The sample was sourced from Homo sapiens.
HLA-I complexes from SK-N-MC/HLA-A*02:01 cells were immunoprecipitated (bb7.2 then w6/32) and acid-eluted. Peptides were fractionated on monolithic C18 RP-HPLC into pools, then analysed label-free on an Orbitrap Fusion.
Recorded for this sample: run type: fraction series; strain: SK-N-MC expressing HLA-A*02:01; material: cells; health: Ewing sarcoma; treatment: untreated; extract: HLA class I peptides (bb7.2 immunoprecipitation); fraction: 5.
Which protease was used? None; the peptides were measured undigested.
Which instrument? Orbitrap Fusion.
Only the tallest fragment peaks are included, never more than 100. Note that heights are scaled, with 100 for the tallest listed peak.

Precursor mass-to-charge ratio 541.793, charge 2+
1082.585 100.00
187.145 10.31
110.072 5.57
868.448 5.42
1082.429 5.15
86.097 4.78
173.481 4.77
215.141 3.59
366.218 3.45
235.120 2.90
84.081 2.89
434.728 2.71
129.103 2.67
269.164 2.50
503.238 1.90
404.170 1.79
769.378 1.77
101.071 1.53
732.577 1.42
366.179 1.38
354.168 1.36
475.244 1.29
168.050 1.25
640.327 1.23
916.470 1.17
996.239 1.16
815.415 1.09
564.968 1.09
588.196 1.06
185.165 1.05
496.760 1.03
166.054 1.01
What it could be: {"TLVEHHPHL": "very high"}
Modifications: none | Calculated monoisotopic mass: 1081.5669 Da | Intensity explained: 81% | Cleavages seen: 4 of 8 | Source protein: Growth factor receptor-bound protein 10 (GRB10, Q13322) | Protein's organism: Homo sapiens | Order taken from the database: T1-L2, E4-H6, H8-L9
Fragment ions:
| m/z | ion |
|---|---|
| 269.164 | y2+ |
| 366.218 | y3+ |
| 769.378 | y6+ |
| 868.448 | y7+ |
| 434.728 | y7++ |
| 215.141 | b2+ |
| 187.145 | a2+ |
| 1082.585 | precursor+ |
| 366.179 | VEH internal |
| 404.170 | EHH internal |
| 503.238 | VEHH internal |
| 86.097 | L/I immonium |
| 110.072 | H immonium |